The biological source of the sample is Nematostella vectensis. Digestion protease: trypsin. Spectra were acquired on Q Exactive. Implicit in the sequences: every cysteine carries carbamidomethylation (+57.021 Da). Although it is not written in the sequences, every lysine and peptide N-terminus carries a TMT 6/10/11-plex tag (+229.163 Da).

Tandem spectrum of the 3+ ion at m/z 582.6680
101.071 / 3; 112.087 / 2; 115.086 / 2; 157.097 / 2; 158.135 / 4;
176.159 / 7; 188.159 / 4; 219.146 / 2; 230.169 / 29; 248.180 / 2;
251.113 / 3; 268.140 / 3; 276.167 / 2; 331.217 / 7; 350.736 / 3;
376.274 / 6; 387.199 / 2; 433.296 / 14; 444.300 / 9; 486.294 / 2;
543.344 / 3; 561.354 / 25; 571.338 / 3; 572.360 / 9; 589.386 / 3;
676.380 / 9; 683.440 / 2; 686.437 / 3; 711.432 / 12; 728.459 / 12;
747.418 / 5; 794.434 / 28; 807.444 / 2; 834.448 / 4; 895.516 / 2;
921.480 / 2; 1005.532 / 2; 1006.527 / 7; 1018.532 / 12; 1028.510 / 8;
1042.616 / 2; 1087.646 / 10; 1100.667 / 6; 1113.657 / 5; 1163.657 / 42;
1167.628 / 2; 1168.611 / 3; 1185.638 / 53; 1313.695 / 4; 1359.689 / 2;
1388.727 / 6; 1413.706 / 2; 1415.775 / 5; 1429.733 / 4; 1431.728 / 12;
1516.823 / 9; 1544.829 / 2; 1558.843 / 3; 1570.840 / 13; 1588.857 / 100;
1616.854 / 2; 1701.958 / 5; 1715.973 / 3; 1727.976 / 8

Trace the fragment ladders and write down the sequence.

Precursor (3+) at m/z 582.6680: neutral mass 1744.982 Da.

y ladder, starting at 19.018 for water plus a proton, read from the C-terminus:
y1 376.274: +357.256 = K(+229.16)
y2 433.296: +57.022 = G
y3 561.354: +128.058 = Q
y4 676.380: +115.026 = D
y5 747.418: +71.038 = A
y6 834.448: +87.030 = S
y7 921.480: +87.032 = S
y8 1018.532: +97.052 = P
y? 1415.775: +397.243 = residues not identified by this step
Mass difference, last y ion to MH+: 330.21 = T with the terminal +229.16

With a proton (1.007) as the starting point, the b ladder from the N-terminus reads:
b1 331.217: +330.210 = T with the terminal +229.16
b2 444.300: +113.083 = L/I
b3 572.360: +128.060 = Q
b4 728.459: +156.099 = R
b? 1185.638: +457.179 = residues not identified by this step
b? 1313.695: +128.057 = Q
Final b -> MH+ less water: 414.28 = a gap, perhaps G + K(+229.16)

Answer: the peptide is TIQRPSSADQGK, with calculated mass 1744.984 Da. The ladders do not distinguish L from I.

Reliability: 0.99
Ions assigned:
y(1): 376.274
y(2): 433.296
y(3): 561.354
y(4): 676.380
y(5): 747.418
y(6): 834.448
y(7): 921.480
y(8): 1018.532
y(11): 1415.775
b(1): 331.217
b(2): 444.300
b(3): 572.360
b(4): 728.459
b(9): 1185.638
b(10): 1313.695
y(3)-H2O: 543.344
b(4)-NH3: 711.432
b(6)-NH3: 895.516
b(9)-H2O: 1167.628
b(9)-NH3: 1168.611
Imm-Q: 101.071
Imm-R-NH3: 112.087
cleaved tag: 230.169